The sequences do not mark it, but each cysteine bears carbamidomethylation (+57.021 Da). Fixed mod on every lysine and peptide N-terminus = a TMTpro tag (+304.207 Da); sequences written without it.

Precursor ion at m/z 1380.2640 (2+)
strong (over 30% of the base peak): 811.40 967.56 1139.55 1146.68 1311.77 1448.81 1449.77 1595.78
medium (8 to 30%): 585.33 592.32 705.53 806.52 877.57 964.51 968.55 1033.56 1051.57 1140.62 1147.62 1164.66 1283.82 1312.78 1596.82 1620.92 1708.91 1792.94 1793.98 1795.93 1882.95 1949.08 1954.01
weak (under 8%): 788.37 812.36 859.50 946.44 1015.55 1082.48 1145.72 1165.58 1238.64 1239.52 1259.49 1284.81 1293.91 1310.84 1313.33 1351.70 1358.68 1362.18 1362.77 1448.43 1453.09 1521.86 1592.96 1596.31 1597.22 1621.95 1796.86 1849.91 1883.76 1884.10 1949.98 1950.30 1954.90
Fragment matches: 585.33 y5 | 592.32 b3 | 705.53 b4 | 788.37 b5-H2O | 806.52 b5 | 811.40 y7 | 812.36 y7 13C | 859.50 b6-H2O | 877.57 b6 | 946.44 b7-H2O | 964.51 b7 | 967.56 y9 | 968.55 y9 13C | 1033.56 b8-H2O | 1051.57 b8 | 1082.48 y10 | 1139.55 y11 | 1140.62 y11 13C | 1146.68 b9-H2O | 1147.62 b9-H2O 13C | 1164.66 b9 | 1165.58 b9 13C | 1238.64 y12 | 1239.52 y12 13C | 1283.82 a10 | 1311.77 b10 | 1312.78 b10 13C | 1351.70 y13 | 1448.81 y14 | 1449.77 y14 13C | 1521.86 b12 | 1592.96 a13 | 1595.78 y15 | 1620.92 b13 | 1621.95 b13 13C | 1708.91 y16 | 1792.94 b15 | 1793.98 b15 13C | 1795.93 y17 | 1796.86 y17 13C | 1849.91 b16 | 1882.95 y18 | 1883.76 y18 13C | 1949.08 b17 | 1949.98 b17 13C | 1954.01 y19 | 1954.90 y19 13C
Peptide candidates:
  STVLTASSLFPLVGDGVPEPIAER: very high, 99%
Mods: only the fixed ones
Formula: C118[13C]7H204N28[15N]2O39
Monoisotopic mass: 2758.5078 Da
Intensity explained: 93%
Bond coverage: 16 of 23
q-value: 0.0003
Source protein: Mannosylglycerate hydrolase MGH1-like glycoside hydrolase domain-containing protein (KY5_0712, A0A291Q1W1)
Position in protein: 290-313
Species: Streptomyces formicae
Precursor neutral mass: 2758.513 Da
Order not shown by the fragments: S1-V3, P18-E19, P20-R24

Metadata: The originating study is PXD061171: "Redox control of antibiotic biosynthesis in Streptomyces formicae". The analysed material came from Streptomyces formicae. Recorded for this sample: material: whole-cell biomass; medium: SFM agar; time: 5 days growth. Proteolytic enzyme: trypsin. MS/MS on Orbitrap Eclipse, fragmentation by CID. Fragment masses are of low resolution, good to about 0.5 m/z.